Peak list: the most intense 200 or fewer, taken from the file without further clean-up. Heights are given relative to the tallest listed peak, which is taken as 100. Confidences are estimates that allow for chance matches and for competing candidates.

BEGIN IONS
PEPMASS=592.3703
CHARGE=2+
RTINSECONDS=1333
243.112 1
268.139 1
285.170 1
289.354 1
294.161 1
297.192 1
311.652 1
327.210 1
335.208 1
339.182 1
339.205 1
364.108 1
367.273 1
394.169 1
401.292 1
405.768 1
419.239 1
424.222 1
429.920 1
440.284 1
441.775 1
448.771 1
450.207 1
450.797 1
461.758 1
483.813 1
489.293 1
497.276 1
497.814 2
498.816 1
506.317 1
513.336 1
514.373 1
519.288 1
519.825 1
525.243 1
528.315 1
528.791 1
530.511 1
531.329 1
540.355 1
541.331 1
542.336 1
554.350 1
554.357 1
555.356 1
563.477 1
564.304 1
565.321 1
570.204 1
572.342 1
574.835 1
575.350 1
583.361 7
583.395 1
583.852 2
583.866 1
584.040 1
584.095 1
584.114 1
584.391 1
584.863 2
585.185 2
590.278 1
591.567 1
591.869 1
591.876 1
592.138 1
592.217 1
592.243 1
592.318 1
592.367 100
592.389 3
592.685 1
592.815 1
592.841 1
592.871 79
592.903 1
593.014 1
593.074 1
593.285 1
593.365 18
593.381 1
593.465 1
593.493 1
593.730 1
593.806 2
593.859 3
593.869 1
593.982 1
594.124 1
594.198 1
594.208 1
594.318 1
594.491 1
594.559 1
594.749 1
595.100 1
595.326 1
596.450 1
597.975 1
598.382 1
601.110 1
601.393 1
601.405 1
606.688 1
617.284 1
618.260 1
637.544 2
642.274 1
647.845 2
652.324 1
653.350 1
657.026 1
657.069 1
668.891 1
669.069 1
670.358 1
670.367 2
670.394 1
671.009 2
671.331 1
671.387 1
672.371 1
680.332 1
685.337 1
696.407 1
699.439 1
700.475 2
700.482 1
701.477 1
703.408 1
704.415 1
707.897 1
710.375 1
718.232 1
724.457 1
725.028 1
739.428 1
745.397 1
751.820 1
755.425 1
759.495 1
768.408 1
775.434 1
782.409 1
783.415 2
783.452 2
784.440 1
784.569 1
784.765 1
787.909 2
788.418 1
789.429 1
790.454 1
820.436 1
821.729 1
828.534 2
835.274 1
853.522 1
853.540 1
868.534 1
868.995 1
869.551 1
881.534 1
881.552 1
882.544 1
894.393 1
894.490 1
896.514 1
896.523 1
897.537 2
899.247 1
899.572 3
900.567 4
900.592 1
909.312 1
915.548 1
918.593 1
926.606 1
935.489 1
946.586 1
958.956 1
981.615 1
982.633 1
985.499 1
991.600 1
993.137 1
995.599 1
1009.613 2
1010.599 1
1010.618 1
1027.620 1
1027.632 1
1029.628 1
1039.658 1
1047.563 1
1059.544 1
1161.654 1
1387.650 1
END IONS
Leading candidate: QRAQVSLLIR, probability 99%
Mods: none
Elemental formula: C51H94N18O14
Precursor error: +5.4 ppm
Explained intensity: 36%
Cleavages seen: 8 of 9
Protein's organism: Mus musculus
Explained peaks:
| m/z | ion |
|---|---|
| 268.139 | b2-17 |
| 285.170 | b2 |
| 339.182 | b3-17 |
| 401.292 | y3 |
| 405.768 | y7-18^2 |
| 441.775 | y8-17^2 |
| 448.771 | b8^2 |
| 514.373 | y4 |
| 519.825 | y9-17^2 |
| 565.321 | b5-18 |
| 583.361 | parent-18^2 |
| 583.395 | y5-18 |
| 583.852 | parent-17^2 |
| 583.866 | parent-18^2 isotope |
| 592.367 | parent^2 |
| 601.405 | y5 |
| 670.367 | b6 |
| 700.475 | y6 |
| 701.477 | y6 isotope |
| 783.452 | b7 |
| 828.534 | y7 |
| 882.544 | y8-17 |
| 899.572 | y8 |
| 991.600 | b9-18 |
| 1009.613 | b9 |
| 1010.618 | b9 isotope |

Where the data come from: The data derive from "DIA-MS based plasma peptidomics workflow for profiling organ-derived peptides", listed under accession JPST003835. The sample analysed here came from Mus musculus. Experimental condition: material: liver; extract: endogenous peptide extract. No protease digestion was performed before the peptides were measured. These spectra were measured on timsTOF HT.